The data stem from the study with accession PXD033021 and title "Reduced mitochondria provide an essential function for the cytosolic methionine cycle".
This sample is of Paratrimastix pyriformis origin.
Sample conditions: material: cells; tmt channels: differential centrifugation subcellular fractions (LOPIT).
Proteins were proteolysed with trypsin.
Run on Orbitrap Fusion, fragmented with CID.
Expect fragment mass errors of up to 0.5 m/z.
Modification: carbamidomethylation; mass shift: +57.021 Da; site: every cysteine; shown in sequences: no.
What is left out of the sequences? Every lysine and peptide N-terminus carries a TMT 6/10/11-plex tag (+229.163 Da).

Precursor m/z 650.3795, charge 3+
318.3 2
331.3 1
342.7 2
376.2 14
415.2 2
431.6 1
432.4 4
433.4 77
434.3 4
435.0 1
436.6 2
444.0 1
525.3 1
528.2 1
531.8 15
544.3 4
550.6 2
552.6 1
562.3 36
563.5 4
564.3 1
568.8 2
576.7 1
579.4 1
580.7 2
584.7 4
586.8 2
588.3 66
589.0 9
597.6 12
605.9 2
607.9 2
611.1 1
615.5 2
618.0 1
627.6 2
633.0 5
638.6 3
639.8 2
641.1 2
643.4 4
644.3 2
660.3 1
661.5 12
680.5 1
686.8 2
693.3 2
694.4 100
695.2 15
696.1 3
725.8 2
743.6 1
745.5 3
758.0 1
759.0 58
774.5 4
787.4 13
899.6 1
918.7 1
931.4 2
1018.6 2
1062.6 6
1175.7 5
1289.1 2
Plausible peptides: {"LCLESVMLLVEGK": "99%"}
Precursor error: +1.2 ppm
Backbone bonds with an ion: 8 of 12
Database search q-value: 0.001
Protein match: Dynein heavy chain, cytoplasmic (PAPYR_1884, A0ABQ8UVI2)
Position in protein: 3380-3392
Species: Paratrimastix pyriformis
Precursor neutral mass: 1948.117 Da
Residues the ladder does not order: L1-E4, S5-V6
Labelled peaks:
y1 376.2
y2 433.4
y2 M+1 434.3
b7++ 531.8
y3-H2O 544.3
y3 562.3
b8++ 588.3
y4-H2O 643.4
y4-H2O M+1 644.3
y4 661.5
b10++ 694.4
b4 745.5
b11++ 759.0
y5 774.5
b12++ 787.4
b6 931.4
b7 1062.6
b8 1175.7